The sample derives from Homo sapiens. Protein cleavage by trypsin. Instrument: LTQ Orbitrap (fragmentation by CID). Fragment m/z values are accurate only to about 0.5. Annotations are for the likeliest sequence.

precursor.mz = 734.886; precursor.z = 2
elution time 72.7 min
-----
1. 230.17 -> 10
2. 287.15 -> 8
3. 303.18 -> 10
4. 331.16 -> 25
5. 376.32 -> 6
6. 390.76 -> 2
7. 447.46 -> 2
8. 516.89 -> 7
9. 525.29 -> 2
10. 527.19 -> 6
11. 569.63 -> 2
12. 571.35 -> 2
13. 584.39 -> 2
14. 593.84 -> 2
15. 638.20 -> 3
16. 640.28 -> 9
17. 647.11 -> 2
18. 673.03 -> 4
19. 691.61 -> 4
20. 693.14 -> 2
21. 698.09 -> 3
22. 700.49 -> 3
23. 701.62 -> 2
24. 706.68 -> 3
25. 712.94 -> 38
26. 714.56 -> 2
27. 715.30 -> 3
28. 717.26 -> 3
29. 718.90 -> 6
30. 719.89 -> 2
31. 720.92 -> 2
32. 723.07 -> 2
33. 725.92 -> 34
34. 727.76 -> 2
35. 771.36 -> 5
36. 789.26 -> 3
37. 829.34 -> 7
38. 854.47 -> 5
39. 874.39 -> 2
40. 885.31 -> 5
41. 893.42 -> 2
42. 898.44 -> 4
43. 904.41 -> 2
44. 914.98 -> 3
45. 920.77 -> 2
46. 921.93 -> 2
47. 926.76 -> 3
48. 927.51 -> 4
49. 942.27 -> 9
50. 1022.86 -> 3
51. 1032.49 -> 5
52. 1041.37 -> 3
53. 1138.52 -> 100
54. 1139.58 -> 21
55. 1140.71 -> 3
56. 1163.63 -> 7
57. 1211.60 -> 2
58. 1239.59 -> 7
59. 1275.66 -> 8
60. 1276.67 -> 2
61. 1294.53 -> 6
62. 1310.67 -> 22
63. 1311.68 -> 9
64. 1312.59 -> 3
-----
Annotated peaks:
mz,ion
1138.52,y9
725.92,parent-H2O²⁺
331.16,b1
1139.58,y9 13C
303.18,a1
640.28,b4
942.27,y7
1163.63,b8
829.34,y6
1294.53,b9
527.19,b3
885.31,b6
771.36,b5
1032.49,b7
698.09,y5
1041.37,y8
Sequence: (+229.16)-TPVLMNFMMR, confident, 99%
Modifications: a TMT 6/10/11-plex tag on the N-terminus
Formula: C62[13C]4H110N15[15N]O15S3
Explained intensity: 54%
Cleavages seen: 9 of 9
Organism: Homo sapiens
Precursor neutral mass: 1467.757 Da
Order not shown by the fragments: none